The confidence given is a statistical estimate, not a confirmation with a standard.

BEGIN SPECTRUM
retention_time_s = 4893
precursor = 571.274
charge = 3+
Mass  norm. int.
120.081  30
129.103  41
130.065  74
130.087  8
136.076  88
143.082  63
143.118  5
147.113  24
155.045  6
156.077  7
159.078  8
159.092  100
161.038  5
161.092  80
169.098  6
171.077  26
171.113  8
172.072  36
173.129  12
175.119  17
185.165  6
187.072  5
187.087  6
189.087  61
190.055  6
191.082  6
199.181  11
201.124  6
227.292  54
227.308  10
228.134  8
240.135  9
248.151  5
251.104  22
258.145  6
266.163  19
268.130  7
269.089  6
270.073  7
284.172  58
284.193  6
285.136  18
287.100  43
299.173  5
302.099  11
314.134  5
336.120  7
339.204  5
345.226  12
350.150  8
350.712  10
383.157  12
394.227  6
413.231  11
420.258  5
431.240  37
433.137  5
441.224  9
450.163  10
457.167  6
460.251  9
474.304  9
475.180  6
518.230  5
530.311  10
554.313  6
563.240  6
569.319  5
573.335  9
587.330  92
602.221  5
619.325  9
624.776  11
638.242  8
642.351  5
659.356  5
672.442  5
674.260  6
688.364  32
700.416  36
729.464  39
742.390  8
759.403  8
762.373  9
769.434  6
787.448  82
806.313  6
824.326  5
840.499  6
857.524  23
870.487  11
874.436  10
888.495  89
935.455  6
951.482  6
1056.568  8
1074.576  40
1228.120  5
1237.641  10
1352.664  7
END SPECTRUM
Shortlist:
1) STNGDYWTSLGVFHK	0.99
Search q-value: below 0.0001 | Precursor neutral mass: 1710.800 Da
Assignments: 120.081 imm. F; 129.103 y1-H2O+; 130.087 y1-NH3+; 136.076 imm. Y; 143.118 int(LG-CO); 147.113 y1+; 159.092 imm. W; 161.092 a2+; 171.077 b2-H2O+; 171.113 int(LG); 172.072 int(NG); 173.129 int(SL-CO); 189.087 b2+; 201.124 int(SL); 240.135 int(SLG-H2O); 258.145 int(SLG); 266.163 y2-H2O+; 284.172 y2+; 285.136 int(FH); 287.100 int(NGD); 336.120 int(GDY); 350.150 int(YW); 350.712 y6++; 394.227 y7++; 413.231 y3-H2O+; 431.240 y3+; 441.224 int(GVFH); 450.163 int(NGDY); 457.167 b5-H2O+; 475.180 b5+; 530.311 y4+; 587.330 y5+; 619.325 y10++; 638.242 b6+; 700.416 y6+; 762.373 y13++; 769.434 y7-H2O+; 787.448 y7+; 806.313 b7-H2O+; 824.326 b7+; 870.487 y8-H2O+; 888.495 y8+; 1056.568 y9-H2O+; 1074.576 y9+; 1237.641 y10+; 1352.664 y11+

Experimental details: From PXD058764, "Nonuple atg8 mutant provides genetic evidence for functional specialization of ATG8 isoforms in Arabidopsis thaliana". The sample derives from Arabidopsis thaliana. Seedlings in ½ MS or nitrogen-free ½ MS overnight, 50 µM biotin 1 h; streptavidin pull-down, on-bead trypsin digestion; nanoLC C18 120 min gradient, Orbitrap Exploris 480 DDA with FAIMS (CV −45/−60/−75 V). The sample: strain: Col-0; material: seedlings, 7-day-old; extract: streptavidin pull-down of biotinylated proteins, on-bead trypsin digest. Proteins were subjected to digestion with trypsin. Fragmentation was carried out by HCD, with Orbitrap Exploris 480 as the instrument.